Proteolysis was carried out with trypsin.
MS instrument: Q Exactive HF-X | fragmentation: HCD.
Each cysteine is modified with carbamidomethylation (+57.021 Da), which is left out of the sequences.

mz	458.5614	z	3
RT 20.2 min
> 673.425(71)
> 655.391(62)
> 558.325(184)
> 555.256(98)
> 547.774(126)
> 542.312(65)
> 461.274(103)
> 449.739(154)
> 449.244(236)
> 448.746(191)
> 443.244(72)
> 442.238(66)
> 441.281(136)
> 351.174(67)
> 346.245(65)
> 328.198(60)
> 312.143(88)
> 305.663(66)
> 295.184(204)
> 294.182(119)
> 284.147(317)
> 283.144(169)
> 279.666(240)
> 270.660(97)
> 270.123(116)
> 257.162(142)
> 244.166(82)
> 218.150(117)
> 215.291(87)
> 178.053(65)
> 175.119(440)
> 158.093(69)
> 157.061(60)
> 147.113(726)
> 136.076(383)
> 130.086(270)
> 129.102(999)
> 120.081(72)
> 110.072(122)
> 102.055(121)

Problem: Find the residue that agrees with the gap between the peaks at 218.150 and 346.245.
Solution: The difference is 128.095, which corresponds to lysine (K), residue mass 128.095.

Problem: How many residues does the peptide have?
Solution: It has 11 residues.

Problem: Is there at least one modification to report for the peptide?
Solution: Modifications to report: none.

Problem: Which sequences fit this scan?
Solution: EWKEENPDKAK (high)

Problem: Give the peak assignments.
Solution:
  129.102 y1-H2O
  147.113 y1
  130.086 y1-NH3
  279.666 y5++
  558.325 y5
  102.055 a1
  218.150 y2
  461.274 y4
  555.256 b4-H2O
  270.660 y5-H2O++
  346.245 y3

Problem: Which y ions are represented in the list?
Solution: y1, y2, y3, y4 and y5.

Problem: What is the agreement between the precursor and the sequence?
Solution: The error is +0.1 ppm, given a calculated m/z of 458.5614.

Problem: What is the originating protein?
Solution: transketolase (Esi_0002_0327, D7FQF5), residues 379 to 389.